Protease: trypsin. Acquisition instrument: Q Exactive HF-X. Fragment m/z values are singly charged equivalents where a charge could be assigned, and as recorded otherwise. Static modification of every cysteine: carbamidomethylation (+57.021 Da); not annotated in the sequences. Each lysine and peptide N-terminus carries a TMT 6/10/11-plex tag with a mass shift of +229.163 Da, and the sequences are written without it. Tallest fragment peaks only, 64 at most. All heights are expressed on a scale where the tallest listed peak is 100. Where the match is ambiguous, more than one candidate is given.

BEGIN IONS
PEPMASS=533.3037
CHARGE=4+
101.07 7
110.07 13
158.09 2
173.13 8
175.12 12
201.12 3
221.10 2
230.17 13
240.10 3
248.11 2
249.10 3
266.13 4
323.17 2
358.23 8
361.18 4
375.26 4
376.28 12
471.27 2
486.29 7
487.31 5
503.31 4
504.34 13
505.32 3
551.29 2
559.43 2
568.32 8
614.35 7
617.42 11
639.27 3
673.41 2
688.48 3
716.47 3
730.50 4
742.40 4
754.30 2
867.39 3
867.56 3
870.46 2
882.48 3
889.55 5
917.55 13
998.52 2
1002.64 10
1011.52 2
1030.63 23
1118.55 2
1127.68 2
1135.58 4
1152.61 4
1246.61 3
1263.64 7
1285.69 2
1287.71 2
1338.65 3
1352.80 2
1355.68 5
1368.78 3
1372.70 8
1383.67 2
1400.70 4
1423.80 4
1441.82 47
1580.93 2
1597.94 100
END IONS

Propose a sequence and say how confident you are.
  QQQQQQHQHLLQK [99%]

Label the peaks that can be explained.
* 101.07 = imm(Q)
* 110.07 = imm(H)
* 230.17 = whole tag
* 358.23 = b1
* 376.28 = y1
* 486.29 = b2
* 487.31 = y2-NH3
* 504.34 = y2
* 614.35 = b3
* 617.42 = y3
* 730.50 = y4
* 742.40 = b4
* 867.56 = y5
* 870.46 = b5
* 998.52 = b6
* 1118.55 = b7-NH3
* 1135.58 = b7
* 1246.61 = b8-NH3
* 1263.64 = b8
* 1372.70 = a9
* 1383.67 = b9-NH3
* 1400.70 = b9

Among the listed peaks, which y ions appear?
y1, y2, y3, y4 and y5.